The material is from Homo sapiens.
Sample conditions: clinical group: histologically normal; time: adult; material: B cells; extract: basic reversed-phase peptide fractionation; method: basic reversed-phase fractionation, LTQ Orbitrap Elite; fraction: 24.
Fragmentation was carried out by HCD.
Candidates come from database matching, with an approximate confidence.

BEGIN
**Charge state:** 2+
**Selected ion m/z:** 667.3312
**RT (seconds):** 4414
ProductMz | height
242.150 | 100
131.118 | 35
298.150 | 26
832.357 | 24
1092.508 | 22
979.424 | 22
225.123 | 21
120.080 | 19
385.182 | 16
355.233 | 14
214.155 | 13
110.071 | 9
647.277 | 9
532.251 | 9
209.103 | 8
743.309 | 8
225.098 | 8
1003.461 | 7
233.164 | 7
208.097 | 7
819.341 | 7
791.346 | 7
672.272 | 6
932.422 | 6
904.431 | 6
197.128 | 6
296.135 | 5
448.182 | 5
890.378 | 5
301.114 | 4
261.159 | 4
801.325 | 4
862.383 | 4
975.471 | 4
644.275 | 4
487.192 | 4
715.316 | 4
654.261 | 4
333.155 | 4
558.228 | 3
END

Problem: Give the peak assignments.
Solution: 298.150 y3, 385.182 y4, 532.251 y5, 647.277 y6, 832.357 y8, 979.424 y9, 1092.508 y10, 242.150 b2, 355.233 b3, 225.123 b2-NH3, 214.155 a2, 209.103 int HA, 225.098 int SH, 233.164 int LF-CO, 261.159 int LF, 296.135 int SHA, 301.114 int GQD, 333.155 int FGQ, 448.182 int FGQD, 487.192 int DFSH, 110.071 immonium H, 120.080 immonium F

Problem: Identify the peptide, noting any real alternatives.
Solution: LQLFGQDFSHAA - 99%

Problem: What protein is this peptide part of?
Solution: Rho GTPase-activating protein 45 (ARHGAP45, Q92619), residues 756 to 767.

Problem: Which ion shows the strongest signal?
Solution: The peak at m/z 242.150 is b2: the first 2 residues (LQ), charge 1+.

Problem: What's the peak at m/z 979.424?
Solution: m/z 979.424, ion y9, the last 9 residues (FGQDFSHAA), charge 1+.

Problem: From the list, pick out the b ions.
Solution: b2 and b3.